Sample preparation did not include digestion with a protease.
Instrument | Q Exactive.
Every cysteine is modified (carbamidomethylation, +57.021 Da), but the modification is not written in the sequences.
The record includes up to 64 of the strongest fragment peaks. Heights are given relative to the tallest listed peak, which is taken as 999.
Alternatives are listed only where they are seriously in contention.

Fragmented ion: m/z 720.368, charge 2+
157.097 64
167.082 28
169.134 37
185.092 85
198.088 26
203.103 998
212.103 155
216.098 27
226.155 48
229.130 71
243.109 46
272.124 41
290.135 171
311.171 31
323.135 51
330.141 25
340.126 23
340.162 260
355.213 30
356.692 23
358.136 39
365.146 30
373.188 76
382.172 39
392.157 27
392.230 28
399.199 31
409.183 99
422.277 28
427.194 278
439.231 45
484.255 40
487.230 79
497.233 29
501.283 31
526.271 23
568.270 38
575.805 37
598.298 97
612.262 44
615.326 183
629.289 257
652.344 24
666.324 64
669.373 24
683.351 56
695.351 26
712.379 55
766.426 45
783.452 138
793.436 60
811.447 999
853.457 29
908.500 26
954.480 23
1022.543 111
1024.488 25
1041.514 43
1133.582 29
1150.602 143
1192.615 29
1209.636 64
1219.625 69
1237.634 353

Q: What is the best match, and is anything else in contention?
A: KPFQNPVPNQSPS [99%]

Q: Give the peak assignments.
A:
- b(7), 811.447
- y(2), 203.103
- b(11), 1237.634
- int. PNQS, 427.194
- int. QNP, 340.162
- y(6), 629.289
- b(5), 615.326
- y(3), 290.135
- int. NP, 212.103
- b(10), 1150.602
- a(7), 783.452
- b(9), 1022.543
- b(5)-NH3, 598.298
- y(2)-H2O, 185.092
- int. PFQN, 487.230
- int. PFQ, 373.188
- b(11)-H2O, 1219.625
- a(11), 1209.636
- b(7)-H2O, 793.436
- int. PFQNPV, 683.351
- b(6), 712.379
- b(2), 226.155
- int. QN, 243.109
- int. QNPV, 439.231
- y(6)-NH3, 612.262
- y(3)-H2O, 272.124
- b(4)-NH3, 484.255
- b(10)²⁺, 575.805
- int. NPV, 311.171
- b(4), 501.283
- b(3)-H2O, 355.213
- b(10)-NH3, 1133.582
- int. QS, 216.098
- b(6)-NH3, 695.351
- int. QS-H2O, 198.088
- b(8), 908.500
- int. NQS, 330.141
- b(6)²⁺, 356.692